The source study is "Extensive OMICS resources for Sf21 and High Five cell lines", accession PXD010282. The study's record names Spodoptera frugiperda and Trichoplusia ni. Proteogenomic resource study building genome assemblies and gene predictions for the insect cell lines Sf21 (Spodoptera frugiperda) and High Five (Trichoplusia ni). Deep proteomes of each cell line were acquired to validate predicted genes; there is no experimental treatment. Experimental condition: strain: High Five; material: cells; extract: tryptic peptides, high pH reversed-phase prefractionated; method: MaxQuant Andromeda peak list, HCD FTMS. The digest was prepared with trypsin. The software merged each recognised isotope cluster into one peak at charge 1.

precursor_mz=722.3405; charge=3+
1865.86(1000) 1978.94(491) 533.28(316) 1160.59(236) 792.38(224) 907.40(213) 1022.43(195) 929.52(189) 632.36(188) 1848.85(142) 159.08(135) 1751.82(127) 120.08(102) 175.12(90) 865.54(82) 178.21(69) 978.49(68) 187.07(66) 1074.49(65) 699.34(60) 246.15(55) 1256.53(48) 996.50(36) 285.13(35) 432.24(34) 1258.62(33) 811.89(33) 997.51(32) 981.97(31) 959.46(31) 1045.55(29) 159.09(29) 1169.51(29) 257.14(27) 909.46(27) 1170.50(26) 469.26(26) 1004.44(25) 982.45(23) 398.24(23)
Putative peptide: N[Deamidated]AINERPLSFDDC[Carbamidomethyl]VTWAR (confident, 98%)
Mass error: -0.5 ppm
Intensity explained: 80%
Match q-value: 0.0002
Protein's organism: Trichoplusia ni
Annotation: 1865.86 is y15, 1978.94 is y16, 533.28 is y4, 792.38 is y6, 907.40 is y7, 1022.43 is y8, 632.36 is y5, 1848.85 is y15-17, 159.08 is a2, 1751.82 is y14, 120.08 is F immonium, 175.12 is y1, 978.49 is b9-18, 187.07 is b2, 699.34 is b6, 246.15 is y2, 1256.53 is y10, 996.50 is b9, 432.24 is y3, 1258.62 is b11, 811.89 is y13^2+, 159.09 is W immonium, 1169.51 is y9, 909.46 is b8, 1004.44 is y8-18